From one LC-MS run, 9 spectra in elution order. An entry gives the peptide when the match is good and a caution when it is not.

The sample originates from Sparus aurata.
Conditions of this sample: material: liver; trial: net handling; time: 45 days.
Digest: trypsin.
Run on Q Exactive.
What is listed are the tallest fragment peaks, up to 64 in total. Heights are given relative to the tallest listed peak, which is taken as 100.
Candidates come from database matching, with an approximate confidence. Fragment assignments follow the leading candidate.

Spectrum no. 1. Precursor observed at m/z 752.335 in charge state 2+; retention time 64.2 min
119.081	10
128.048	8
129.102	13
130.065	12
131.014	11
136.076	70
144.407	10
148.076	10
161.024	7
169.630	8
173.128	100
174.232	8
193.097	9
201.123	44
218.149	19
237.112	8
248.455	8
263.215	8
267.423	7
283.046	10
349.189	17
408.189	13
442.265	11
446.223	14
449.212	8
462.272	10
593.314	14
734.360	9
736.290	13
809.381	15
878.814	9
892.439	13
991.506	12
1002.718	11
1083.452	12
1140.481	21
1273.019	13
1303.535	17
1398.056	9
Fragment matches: y2 +AK = 218.149, y3 +M = 349.189, y4 +L = 462.272, y5 +M = 593.314, y7 +SE = 809.381, y10 +GGC(cam) = 1083.452, y11 +G = 1140.481, y12 +Y = 1303.535, b2 +TV = 201.123, y1-H2O = 129.102, a2 = 173.128, Y immonium = 136.076
ID: TVYGGGC(cam)SEMLMAK [confident]
Chemical formula: C62H102N16O21S3
Share of listed intensity explained: 57%
From protein: T-complex protein 1 subunit beta (CCT2, A0A671W8P1)
Species: Sparus aurata

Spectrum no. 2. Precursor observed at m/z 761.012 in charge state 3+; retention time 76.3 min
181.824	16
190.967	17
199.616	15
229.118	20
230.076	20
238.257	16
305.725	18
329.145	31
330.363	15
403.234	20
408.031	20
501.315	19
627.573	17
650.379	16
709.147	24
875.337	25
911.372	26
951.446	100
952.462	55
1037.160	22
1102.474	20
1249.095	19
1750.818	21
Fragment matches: y5 = 501.315, y9 = 951.446, b7 = 875.337, b9 +LN = 1102.474
ID: REDEEESLNEVGYDDIGGVR [possible]

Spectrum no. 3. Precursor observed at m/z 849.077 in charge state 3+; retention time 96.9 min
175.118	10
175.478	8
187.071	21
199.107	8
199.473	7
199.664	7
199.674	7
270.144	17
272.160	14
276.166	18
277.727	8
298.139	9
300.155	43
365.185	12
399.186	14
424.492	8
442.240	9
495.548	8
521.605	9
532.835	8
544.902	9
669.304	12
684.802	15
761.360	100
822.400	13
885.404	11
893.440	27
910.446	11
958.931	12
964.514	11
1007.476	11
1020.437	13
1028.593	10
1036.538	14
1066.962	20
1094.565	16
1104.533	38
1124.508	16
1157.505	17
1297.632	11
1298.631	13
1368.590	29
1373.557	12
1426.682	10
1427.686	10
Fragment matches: y3 +SMK = 365.185, y8 = 822.400, y9 +A = 893.440, y10 +N = 1007.476, y11 +P = 1104.533, b6 = 669.304, b9 +IGA = 910.446, b11 +LA = 1094.565
ID: LMTGEHIGALAMSEPNAGSDVVSMK [probable]
Chemical formula: C106H177N29O37S3
Share of listed intensity explained: 20%
From protein: Isovaleryl-CoA dehydrogenase, mitochondrial (IVD, A0A671YL62)
Species: Sparus aurata

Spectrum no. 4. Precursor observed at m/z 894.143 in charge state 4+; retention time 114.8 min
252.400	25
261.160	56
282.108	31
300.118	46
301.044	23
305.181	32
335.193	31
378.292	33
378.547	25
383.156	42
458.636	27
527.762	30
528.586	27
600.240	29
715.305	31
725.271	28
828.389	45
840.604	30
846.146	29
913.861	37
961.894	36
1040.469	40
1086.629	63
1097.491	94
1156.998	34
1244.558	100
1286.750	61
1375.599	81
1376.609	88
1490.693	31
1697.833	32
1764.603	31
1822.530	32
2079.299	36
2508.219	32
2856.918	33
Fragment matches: y3 +STK = 335.193, y6 +C(cam)GY = 715.305, y7 +I = 828.389, y9 +PD = 1040.469, y10 +G = 1097.491, y11 +F = 1244.558, y12 +M = 1375.599, y20++ = 1156.998, b2 +IF = 261.160, int(PSD-H2O) = 282.108, int(PSD) = 300.118, y12 M+1 = 1376.609
ID: IFPSDVDQNNMHGDSQYHIMFGPDIC(cam)GYSTK [probable]
Chemical formula: C155H225N41O51S3
Share of listed intensity explained: 46%
From protein: Calreticulin (LOC115592024, A0A671Y4D4)
Species: Sparus aurata

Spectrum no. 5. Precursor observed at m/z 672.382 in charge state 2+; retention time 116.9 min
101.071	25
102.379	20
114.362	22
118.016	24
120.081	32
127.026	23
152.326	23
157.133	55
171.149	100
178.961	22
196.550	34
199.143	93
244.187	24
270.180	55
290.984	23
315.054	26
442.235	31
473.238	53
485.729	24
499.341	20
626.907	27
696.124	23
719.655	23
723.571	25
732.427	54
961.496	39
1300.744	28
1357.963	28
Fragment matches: y6 = 732.427, y8 +ND = 961.496, b2 +VV = 199.143, b3 +A = 270.180, a2 = 171.149, int(DPFI) = 473.238, F immonium = 120.081
ID: VVAINDPFIDLK [probable]
Chemical formula: C63H102N14O18
Share of listed intensity explained: 44%
From protein: Glyceraldehyde-3-phosphate dehydrogenase (GAPDHS, A0A671WFH9)
Species: Sparus aurata

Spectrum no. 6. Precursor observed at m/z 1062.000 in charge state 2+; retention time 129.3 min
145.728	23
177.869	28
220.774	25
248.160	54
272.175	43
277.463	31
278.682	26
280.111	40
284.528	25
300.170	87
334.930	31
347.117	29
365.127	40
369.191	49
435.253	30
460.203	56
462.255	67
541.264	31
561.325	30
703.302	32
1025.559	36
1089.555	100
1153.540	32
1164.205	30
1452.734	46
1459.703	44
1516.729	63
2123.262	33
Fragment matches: y2 +TK = 248.160, y4 +DV = 462.255, y5 +V = 561.325, y10 = 1089.555, y14 = 1459.703, y15 +G = 1516.729, b2 +IW = 300.170, b3 +C(cam) = 460.203, y10-CH4SO = 1025.559, y15-CH4SO = 1452.734, a2 = 272.175, int(WC(cam)) = 347.117, int(C(cam)FG) = 365.127
ID: IWC(cam)FGPDGTGPNM(ox)LVDVTK [probable]
Chemical formula: C94H143N23O29S2
Share of listed intensity explained: 60%

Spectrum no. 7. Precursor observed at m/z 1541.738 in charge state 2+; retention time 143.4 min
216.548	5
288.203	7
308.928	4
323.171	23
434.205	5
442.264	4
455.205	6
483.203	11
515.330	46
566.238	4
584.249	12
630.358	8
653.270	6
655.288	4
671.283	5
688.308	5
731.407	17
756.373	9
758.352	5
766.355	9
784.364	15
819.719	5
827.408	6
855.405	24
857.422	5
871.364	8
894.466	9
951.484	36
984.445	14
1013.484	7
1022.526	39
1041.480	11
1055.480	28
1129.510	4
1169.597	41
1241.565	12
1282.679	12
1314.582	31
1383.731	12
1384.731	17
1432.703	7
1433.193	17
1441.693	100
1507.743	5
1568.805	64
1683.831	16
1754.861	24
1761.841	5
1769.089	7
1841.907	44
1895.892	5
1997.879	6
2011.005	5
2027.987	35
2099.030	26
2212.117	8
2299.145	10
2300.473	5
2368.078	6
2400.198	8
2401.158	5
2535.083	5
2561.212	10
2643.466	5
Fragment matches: y2 +IR = 288.203, y4 +NL = 515.330, y5 +D = 630.358, y6 +T = 731.407, y7 +Y = 894.466, y8 +G = 951.484, y9 +A = 1022.526, y10 +F = 1169.597, y11 +L = 1282.679, y12 +T = 1383.731, y14 +GQ = 1568.805, y15 +D = 1683.831, y16 +A = 1754.861, y17 +S = 1841.907, y18 +W = 2027.987, y19 +A = 2099.030, y20 +L = 2212.117, y21 +S = 2299.145, y22 +T = 2400.198, y26++ = 1441.693, b8 = 871.364, b9 +L = 984.445, b10 +A = 1055.480, b11 +W = 1241.565, y26-H2O++ = 1432.703, y26-NH3++ = 1433.193, int(PPQ) = 323.171, int(PPQC(cam)) = 483.203, int(PPQC(cam)T) = 584.249, int(PPQC(cam)TS) = 671.283, y12 M+1 = 1384.731
ID: AEPPQC(cam)TSLAWSADGQTLFAGYTDNLIR [confident]
Chemical formula: C135H204N36O45S
Share of listed intensity explained: 75%
From protein: Small ribosomal subunit protein RACK1 (RACK1, A0A671VDH3)
Species: Sparus aurata

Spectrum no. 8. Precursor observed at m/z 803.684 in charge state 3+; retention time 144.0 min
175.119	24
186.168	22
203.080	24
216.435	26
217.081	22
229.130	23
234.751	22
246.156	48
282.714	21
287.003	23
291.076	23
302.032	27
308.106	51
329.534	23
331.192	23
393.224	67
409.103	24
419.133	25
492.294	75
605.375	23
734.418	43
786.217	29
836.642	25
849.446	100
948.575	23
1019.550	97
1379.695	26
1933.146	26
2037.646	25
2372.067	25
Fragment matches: y1 +R = 175.119, y2 +A = 246.156, y3 +F = 393.224, y4 +V = 492.294, y5 +L = 605.375, y6 +E = 734.418, y7 +D = 849.446, y9 +GL = 1019.550, b2 +FC(cam) = 308.106, y2-NH3 = 229.130, int(ES) = 217.081
ID: FC(cam)FEGMEESGSEGLDELVFAR [confident]
Chemical formula: C104H153N25O37S2
Share of listed intensity explained: 55%
From protein: Cytosolic non-specific dipeptidase (CNDP2, A0A671W6L7)
Species: Sparus aurata

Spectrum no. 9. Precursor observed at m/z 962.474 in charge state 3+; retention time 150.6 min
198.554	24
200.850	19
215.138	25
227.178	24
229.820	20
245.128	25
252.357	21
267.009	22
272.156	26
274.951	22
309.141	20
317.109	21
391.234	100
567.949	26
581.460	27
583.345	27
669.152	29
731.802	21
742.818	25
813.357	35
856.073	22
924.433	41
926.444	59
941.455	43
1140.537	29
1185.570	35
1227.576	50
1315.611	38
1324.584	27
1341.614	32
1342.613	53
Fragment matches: y3 +PFK = 391.234, y6 +C(cam)DF = 813.357, y7 +I = 926.444, y9 +DV = 1140.537, y10 +S = 1227.576, y11 +N = 1341.614, b5 = 583.345, b8 +DNE = 941.455, b10 +PF = 1185.570, y11-NH3 = 1324.584, b8-NH3 = 924.433, b11-NH3 = 1315.611, a2 = 215.138, int(PF) = 245.128, int(NSD) = 317.109, y11 M+1 = 1342.613
ID: ELLNIDNEPFFVLNSDVIC(cam)DFPFK [probable]
Chemical formula: C134H197N29O40S
Share of listed intensity explained: 65%
From protein: mannose-1-phosphate guanylyltransferase (GMPPB, A0A671XWE4)
Species: Sparus aurata